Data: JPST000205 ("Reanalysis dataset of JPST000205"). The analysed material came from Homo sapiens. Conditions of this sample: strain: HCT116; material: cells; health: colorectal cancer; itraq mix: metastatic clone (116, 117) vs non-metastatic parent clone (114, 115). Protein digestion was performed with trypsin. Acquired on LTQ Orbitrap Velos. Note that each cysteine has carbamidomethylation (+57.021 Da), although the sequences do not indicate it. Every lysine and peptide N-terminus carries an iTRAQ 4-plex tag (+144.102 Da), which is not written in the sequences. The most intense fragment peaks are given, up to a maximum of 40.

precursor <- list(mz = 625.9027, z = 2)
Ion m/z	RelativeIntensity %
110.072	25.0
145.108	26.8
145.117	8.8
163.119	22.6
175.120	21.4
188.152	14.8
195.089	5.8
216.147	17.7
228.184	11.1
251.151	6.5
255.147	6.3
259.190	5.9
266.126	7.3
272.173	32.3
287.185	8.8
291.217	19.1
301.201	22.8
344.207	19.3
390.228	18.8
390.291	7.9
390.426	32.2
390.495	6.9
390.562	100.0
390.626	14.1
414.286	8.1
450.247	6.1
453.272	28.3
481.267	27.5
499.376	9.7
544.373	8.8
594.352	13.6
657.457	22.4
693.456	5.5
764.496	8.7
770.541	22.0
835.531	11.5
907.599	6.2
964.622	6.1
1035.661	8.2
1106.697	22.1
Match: AAGHLLKPR 99%
Chemical formula: C51[13C]6H99N17[15N]2O12
Theoretical neutral mass: 1249.7863 Da
Protein match: Methyltransferase-like 26 (METTL26, Q96S19)
Protein positions: 125-133
Order taken from the database: none
Annotation: y1 +R (175.120), y2 +P (272.173), y3 +K (544.373), y4 +L (657.457), y5 +L (770.541), y6 +H (907.599), y7 +G (964.622), y8 +A (1035.661), b1 +A (216.147), b2 +A (287.185), b3 +G (344.207), b4 +H (481.267), b5 +L (594.352), y2-NH3 (255.147), a1 (188.152), a2 (259.190), a4 (453.272), internal AGH (266.126), internal LLK (499.376), immonium H (110.072)